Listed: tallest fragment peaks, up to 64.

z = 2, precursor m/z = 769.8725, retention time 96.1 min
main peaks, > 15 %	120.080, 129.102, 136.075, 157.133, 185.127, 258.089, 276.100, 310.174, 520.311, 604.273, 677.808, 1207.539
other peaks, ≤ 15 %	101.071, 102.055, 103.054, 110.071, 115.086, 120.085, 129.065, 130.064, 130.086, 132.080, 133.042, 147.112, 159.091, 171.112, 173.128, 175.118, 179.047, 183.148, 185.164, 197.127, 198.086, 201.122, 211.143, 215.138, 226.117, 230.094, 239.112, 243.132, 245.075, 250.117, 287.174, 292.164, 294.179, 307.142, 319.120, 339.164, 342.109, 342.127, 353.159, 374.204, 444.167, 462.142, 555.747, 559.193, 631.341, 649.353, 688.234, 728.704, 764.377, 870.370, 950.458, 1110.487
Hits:
1) LAFPC(cam)WDEPIYK [secure, 99%]
Elemental formula: C74H103N15O19S
Error: +1.9 ppm
Backbone bonds with an ion: 9 of 11
Protein's organism: Brugia malayi
Assigned peaks: y1 147.112, y2 310.174, y4 520.311, y5 649.353, y6 764.377, y7 950.458, y8 1110.487, y8^2+ 555.747, y9 1207.539, y9^2+ 604.273, y10^2+ 677.808, b2 185.127, y1-18 129.102, y1-17 130.086, y2-18 292.164, y5-18 631.341, a2 157.133, internal PI-28 183.148, internal PI 211.143, internal PC(cam)-28 230.094, internal DE 245.075, internal PC(cam) 258.089, internal DEP 342.127, internal PIY 374.204, internal PC(cam)W 444.167, internal C(cam)WD 462.142, internal PC(cam)WD 559.193, internal PC(cam)WDE 688.234, Imm-E 102.055, Imm-F 120.080, Imm-C(cam) 133.042, Imm-Y 136.075, Imm-W 159.091

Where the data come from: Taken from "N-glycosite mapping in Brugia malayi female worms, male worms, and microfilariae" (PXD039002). Sample organism: Brugia malayi. Conditions of this sample: material: microfilariae; time: microfilariae; treatment: PNGase F deglycosylation in 18O water; extract: total tryptic peptides (no enrichment). Digestion of the proteins employed trypsin. The peptide ions were fragmented by HCD; the mass spectrometer was Q Exactive.